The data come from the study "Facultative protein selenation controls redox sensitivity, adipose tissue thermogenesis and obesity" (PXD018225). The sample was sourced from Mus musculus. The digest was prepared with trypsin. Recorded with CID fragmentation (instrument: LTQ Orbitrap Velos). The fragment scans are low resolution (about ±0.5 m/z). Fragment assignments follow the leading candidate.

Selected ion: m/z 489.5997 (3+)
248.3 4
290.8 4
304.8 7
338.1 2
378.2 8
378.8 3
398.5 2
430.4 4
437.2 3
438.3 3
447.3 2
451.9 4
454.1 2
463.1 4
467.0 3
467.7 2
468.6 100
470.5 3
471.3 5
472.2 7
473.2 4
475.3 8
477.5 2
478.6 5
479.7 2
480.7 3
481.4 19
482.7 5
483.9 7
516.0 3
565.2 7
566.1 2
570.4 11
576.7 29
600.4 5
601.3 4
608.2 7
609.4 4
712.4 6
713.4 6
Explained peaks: {"y2 +YR": 338.1, "y3 +V": 437.2, "y5 +FQ": 712.4, "b2 +(+229.16)-LQ": 471.3, "b3 +H": 608.2, "b4²⁺ +M(+15.99)": 378.2, "b3+i": 609.4}
Candidate peptides: {"(+229.16)-LQHM(+15.99)FQVYR": "very high, 99%"}
Elemental formula: C64[13C]4H104N17[15N]O16S
Theoretical neutral mass: 1465.7703 Da
Precursor error: +4.7 ppm
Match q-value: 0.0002
Measured neutral mass: 1465.777 Da
Order not shown by the fragments: L1-Q2, F5-Q6, Y8-R9